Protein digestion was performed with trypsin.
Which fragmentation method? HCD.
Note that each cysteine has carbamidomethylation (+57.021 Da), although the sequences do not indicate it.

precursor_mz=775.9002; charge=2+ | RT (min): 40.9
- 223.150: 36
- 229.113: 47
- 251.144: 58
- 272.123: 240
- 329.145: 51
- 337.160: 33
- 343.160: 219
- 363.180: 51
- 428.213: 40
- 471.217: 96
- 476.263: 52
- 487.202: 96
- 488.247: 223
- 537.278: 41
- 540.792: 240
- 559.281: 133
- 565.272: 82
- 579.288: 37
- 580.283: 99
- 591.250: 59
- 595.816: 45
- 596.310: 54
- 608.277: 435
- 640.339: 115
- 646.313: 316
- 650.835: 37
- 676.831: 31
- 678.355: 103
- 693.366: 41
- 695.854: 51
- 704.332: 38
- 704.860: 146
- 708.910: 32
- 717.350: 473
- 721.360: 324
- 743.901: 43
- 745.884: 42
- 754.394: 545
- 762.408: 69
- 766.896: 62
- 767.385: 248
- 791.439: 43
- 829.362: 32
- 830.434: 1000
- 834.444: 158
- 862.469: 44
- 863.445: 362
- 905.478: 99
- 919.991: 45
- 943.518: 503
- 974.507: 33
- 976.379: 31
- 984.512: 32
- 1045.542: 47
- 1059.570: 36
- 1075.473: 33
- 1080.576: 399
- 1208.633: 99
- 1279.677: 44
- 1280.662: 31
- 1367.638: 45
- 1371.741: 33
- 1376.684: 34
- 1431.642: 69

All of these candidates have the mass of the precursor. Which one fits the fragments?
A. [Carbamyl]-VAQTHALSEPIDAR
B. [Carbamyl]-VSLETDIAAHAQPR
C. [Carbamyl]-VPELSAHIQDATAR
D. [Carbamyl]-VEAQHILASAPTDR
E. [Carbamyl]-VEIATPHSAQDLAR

D, peptide [Carbamyl]-VEAQHILASAPTDR.

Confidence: 99%
Ion assignments: 272.12 (b2); 329.15 (int(EAQ)); 337.16 (int(AQH)); 343.16 (b3); 471.22 (b4); 488.25 (y4); 540.79 (y10^2+); 559.28 (y5); 580.28 (a5); 591.25 (b5-NH3); 595.82 (y11-H2O^2+); 596.31 (y11-NH3^2+); 608.28 (b5); 640.34 (y12^2+); 646.31 (y6); 693.37 (a6); 695.85 (y13-H2O^2+); 704.33 (b6-NH3); 704.86 (y13^2+); 717.35 (y7); 721.36 (b6); 766.90 (p-H2O^2+); 767.39 (p-NH3^2+); 830.43 (y8); 834.44 (b7); 905.48 (b8); 943.52 (y9); 974.51 (b9-H2O); 1045.54 (b10-H2O); 1080.58 (y10); 1208.63 (y11); 1279.68 (y12); 1376.68 (b13)